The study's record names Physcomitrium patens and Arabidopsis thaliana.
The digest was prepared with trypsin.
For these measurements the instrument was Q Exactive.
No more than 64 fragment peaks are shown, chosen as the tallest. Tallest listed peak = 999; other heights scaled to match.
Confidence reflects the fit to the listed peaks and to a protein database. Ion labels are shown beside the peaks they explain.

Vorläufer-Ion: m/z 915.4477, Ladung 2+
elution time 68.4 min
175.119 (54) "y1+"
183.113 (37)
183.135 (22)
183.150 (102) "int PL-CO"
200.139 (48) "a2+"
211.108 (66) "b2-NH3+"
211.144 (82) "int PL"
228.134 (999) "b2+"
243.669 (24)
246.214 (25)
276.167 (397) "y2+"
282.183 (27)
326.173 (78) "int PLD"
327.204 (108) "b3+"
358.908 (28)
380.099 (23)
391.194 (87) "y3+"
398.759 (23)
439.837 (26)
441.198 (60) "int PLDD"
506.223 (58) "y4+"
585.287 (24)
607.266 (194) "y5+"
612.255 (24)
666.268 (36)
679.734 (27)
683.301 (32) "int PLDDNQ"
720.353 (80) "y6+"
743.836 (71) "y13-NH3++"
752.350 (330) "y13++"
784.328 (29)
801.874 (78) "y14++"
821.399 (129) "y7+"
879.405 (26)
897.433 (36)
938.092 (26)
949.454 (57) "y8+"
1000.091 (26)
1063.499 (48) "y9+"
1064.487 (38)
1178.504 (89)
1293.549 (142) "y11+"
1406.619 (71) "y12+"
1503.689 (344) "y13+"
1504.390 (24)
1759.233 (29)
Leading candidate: LNVPLDDNQTITDDTR [99%]
Mass error: +0.3 ppm | Cleavages seen: 13 of 15 | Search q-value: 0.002 | Taxon: Arabidopsis thaliana | Precursor neutral mass: 1828.881 Da | Peptide ends: one end was not made by the enzyme | Residues whose order the peaks leave open: L1-N2